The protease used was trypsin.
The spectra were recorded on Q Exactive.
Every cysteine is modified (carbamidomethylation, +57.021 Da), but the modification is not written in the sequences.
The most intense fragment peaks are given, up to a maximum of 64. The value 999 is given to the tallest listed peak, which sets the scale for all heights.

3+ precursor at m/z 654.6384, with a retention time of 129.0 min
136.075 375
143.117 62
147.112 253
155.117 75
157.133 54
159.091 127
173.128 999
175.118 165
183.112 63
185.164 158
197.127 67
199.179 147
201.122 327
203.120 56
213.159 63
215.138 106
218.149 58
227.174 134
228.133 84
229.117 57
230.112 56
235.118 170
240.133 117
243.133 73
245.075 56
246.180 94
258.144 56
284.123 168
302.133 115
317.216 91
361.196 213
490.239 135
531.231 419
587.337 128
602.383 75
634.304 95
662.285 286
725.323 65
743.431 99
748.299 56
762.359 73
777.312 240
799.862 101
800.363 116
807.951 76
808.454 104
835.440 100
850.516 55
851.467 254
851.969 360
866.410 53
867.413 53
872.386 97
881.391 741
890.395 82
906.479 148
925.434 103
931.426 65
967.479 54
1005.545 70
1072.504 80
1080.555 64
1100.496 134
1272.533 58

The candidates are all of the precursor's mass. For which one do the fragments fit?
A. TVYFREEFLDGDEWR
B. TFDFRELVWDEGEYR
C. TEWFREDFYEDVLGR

A, that is, TVYFREEFLDGDEWR. b and y ions matched in the spectrum: 11 for A, 1 for B and 2 for C.

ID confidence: 0.99
Peak labels: 173.13 -> a2, 881.39 -> y13^2, 136.08 -> imm(Y), 201.12 -> b2, 662.29 -> y5, 777.31 -> y6, 361.20 -> y2, 175.12 -> y1, 490.24 -> y3, 159.09 -> imm(W), 800.36 -> y12^2 13C, 925.43 -> b7, 799.86 -> y12^2, 872.39 -> y7-18, 890.40 -> y7, 1072.50 -> b8, 183.11 -> b2-18, 229.12 -> internal LD, 245.08 -> internal DE